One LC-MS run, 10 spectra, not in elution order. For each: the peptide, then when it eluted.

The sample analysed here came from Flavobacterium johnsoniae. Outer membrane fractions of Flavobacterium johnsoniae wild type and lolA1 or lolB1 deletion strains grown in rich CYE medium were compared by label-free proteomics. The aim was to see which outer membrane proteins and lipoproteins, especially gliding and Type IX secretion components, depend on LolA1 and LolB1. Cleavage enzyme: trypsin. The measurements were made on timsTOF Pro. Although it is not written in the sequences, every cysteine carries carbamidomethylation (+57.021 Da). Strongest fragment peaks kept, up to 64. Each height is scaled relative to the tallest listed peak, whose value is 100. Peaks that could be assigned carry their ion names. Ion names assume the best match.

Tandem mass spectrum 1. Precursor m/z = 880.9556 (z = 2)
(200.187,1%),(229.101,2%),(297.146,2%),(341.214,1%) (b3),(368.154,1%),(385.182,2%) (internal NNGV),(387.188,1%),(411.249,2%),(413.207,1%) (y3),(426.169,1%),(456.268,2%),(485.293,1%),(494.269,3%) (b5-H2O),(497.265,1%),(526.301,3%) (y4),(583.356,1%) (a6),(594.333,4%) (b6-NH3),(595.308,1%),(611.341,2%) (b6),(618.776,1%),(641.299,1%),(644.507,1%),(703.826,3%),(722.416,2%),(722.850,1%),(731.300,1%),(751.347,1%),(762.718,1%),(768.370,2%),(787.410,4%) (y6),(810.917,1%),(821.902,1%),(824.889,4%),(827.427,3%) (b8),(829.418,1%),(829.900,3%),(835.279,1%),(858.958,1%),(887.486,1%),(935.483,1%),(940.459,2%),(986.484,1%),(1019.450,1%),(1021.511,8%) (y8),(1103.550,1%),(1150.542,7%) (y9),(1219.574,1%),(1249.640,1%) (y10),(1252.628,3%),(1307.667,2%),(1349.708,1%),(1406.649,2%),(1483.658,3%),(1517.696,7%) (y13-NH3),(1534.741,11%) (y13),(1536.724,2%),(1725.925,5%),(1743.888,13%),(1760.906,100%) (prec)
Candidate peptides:
1. IINNGVESFNFIEHK (high, 99%)
RT: 37.7 min

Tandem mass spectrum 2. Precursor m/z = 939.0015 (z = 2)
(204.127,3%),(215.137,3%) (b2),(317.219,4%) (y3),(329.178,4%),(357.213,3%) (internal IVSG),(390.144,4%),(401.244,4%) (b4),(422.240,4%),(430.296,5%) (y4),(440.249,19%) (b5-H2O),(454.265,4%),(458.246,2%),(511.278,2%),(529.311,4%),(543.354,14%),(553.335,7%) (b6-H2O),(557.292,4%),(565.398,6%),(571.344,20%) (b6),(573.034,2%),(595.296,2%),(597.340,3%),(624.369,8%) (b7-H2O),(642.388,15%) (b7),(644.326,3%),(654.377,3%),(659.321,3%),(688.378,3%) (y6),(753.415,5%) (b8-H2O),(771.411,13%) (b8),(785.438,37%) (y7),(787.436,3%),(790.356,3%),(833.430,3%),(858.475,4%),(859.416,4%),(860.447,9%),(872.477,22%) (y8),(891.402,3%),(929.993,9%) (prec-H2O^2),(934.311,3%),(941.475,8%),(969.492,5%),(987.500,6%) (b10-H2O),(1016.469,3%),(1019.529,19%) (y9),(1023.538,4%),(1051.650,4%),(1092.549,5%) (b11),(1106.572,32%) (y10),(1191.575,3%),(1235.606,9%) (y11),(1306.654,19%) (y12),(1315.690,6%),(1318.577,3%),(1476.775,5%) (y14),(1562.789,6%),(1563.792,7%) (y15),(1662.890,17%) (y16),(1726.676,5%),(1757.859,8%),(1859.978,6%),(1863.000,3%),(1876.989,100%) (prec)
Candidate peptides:
1. TIVSGIAESFSPEEIIGK (high, 99%)
RT: 51.3 min

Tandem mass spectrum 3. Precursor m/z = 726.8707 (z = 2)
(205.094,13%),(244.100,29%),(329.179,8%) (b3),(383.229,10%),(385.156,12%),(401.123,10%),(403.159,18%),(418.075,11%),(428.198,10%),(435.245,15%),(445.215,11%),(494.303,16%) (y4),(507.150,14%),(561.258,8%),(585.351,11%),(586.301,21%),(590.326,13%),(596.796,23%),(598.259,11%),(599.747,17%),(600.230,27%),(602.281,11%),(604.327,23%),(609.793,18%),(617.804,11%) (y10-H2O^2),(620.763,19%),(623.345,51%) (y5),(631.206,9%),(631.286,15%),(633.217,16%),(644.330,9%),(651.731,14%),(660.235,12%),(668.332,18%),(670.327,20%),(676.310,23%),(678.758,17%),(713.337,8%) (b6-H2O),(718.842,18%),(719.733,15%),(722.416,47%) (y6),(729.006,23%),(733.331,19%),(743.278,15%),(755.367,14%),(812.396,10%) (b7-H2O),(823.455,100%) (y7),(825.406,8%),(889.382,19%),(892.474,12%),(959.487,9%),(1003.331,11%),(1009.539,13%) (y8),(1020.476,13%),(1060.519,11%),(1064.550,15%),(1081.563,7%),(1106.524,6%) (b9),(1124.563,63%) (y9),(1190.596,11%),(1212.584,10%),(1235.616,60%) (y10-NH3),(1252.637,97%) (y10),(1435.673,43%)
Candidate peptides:
1. TVQDWTVEFLSK (high, 99%)
RT: 46.8 min

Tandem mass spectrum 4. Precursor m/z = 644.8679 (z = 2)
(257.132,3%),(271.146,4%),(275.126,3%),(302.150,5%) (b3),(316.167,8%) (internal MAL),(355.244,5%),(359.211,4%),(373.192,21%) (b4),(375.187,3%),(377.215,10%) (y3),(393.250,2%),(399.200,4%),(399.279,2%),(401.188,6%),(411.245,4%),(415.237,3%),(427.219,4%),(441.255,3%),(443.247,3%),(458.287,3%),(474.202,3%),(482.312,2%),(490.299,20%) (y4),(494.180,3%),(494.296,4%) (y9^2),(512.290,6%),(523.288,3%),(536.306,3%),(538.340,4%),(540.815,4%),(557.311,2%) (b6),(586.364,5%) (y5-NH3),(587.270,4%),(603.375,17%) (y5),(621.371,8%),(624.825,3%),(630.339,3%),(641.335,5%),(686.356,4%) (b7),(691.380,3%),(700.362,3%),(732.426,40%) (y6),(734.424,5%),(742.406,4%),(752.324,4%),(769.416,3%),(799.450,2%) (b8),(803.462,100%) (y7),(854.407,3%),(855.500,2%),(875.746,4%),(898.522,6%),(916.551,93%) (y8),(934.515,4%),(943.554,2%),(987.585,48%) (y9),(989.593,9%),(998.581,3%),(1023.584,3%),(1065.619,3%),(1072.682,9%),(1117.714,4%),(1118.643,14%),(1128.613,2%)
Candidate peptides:
1. VAMALAELITTR (high, 99%)
RT: 48.6 min

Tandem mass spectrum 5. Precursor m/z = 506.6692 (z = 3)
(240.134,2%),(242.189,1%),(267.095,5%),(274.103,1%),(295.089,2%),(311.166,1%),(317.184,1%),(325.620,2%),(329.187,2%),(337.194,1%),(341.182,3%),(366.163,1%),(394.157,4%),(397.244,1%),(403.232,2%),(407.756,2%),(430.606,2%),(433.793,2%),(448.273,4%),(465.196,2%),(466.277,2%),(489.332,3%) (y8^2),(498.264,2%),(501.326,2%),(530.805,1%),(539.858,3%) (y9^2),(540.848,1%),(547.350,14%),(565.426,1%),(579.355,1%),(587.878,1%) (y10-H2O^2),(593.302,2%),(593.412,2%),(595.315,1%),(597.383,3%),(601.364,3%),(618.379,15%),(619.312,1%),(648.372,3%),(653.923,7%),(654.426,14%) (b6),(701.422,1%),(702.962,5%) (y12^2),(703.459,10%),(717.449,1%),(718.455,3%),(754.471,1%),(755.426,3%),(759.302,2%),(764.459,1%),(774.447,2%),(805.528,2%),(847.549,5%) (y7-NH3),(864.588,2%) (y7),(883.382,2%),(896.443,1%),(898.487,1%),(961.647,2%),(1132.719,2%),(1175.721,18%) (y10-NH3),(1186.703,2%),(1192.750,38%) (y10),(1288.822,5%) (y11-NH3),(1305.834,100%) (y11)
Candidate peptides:
1. LVLNTIPRPLLIR (high, 99%)
RT: 44.7 min

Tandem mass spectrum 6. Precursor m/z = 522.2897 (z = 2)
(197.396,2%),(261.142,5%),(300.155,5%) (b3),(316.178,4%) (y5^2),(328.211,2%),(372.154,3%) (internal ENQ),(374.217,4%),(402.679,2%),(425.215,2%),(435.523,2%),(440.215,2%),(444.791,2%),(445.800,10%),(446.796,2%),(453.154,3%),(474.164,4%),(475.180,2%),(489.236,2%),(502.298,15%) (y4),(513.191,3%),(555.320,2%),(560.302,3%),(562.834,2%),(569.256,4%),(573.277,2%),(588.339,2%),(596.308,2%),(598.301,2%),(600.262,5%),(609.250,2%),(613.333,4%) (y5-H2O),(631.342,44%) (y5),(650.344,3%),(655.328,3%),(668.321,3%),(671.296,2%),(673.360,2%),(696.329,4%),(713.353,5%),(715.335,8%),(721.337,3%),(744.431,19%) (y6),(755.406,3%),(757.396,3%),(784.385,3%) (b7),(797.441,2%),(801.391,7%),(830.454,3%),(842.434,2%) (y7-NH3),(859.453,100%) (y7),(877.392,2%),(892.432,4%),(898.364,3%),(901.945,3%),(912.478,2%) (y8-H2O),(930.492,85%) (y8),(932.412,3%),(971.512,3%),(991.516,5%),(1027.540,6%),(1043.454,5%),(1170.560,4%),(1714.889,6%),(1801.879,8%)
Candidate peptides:
1. IADLENQIK (high, 99%)
RT: 25.5 min

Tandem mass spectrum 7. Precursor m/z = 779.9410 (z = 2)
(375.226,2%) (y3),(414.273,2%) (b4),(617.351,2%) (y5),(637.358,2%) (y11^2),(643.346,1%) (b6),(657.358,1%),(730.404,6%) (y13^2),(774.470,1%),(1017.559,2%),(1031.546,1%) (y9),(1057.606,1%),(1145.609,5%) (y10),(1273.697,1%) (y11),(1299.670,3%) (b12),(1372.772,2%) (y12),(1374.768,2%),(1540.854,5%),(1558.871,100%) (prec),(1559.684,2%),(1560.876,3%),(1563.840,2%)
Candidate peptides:
1. VSVKNDSVIELDLK (high, 99%)
RT: 34.9 min

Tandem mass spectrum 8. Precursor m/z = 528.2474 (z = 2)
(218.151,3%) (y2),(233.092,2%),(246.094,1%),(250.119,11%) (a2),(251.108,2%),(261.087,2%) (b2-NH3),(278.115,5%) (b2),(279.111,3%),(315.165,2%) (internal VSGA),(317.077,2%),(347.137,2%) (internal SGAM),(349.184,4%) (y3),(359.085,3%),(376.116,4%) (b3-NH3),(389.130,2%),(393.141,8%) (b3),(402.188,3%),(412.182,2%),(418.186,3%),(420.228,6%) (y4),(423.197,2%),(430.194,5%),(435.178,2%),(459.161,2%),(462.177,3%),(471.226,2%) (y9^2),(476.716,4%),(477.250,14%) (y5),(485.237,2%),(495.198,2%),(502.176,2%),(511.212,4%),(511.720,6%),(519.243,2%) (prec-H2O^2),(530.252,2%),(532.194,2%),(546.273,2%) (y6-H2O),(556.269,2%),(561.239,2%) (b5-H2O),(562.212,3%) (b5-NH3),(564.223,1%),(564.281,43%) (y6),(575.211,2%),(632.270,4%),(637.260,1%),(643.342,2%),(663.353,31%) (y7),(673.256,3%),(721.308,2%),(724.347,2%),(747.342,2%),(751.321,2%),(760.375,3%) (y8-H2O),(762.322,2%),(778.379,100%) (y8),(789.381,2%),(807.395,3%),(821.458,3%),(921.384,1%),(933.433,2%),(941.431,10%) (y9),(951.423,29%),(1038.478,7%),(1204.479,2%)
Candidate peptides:
1. NYDVSGAMAK (high, 99%)
RT: 19.6 min

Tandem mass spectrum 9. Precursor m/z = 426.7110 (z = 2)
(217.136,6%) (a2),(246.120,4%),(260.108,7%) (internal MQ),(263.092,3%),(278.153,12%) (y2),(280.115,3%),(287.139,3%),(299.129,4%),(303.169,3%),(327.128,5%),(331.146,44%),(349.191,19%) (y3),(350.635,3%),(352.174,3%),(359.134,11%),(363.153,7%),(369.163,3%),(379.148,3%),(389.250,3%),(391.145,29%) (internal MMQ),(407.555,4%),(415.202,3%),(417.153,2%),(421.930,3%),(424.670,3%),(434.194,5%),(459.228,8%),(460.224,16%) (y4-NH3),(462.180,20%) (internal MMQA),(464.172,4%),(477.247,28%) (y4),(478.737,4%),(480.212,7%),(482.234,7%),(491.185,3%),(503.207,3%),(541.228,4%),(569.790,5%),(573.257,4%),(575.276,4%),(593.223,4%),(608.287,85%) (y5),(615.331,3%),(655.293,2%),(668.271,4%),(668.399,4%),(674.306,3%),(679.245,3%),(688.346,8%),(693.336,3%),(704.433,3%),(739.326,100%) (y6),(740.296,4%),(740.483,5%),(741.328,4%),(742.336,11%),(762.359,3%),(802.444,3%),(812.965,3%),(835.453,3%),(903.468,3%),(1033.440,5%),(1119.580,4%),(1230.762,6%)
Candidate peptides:
1. IMMQAMK (high, 99%)
RT: 22.3 min

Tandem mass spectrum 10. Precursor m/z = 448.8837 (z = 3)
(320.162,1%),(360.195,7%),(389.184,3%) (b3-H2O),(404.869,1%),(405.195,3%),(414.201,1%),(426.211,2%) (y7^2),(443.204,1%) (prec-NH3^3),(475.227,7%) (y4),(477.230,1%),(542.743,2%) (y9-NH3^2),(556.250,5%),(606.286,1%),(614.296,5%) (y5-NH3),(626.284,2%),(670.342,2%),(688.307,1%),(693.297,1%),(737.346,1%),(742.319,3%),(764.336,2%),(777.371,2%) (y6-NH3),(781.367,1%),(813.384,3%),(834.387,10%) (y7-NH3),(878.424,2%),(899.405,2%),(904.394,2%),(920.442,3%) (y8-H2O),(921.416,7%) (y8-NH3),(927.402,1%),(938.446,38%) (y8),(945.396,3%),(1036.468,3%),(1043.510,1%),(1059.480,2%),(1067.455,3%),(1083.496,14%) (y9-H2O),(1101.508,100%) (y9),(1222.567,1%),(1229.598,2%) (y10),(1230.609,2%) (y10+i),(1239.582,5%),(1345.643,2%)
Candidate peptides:
1. DKYSGYRDNAR (high, 99%)
RT: 9.1 min